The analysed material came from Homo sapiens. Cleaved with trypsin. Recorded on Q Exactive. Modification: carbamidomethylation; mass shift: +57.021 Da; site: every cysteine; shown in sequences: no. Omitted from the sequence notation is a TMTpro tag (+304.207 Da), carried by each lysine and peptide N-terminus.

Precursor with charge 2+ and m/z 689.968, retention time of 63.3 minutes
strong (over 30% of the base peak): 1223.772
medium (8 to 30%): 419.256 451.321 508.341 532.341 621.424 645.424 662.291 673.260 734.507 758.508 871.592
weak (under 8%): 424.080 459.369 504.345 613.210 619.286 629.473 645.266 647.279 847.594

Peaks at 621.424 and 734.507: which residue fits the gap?
Delta = 113.083; match: leucine or isoleucine (L/I) (residue mass 113.084).

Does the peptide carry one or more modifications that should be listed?
Negative.

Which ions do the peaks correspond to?
b(1) at 419.256; y(1) at 451.321; a(2) at 504.345; y(2) at 508.341; b(2) at 532.341; y(3) at 621.424; b(3) at 645.424; y(4) at 734.507; b(4) at 758.508; y(5) at 847.594; b(5) at 871.592

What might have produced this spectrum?
NLLLLGK, probability 0.95

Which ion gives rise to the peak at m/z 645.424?
The ion observed at m/z 645.424 is b(3). It represents the first 3 residues (NLL), charge 1+.

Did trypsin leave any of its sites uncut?
None present.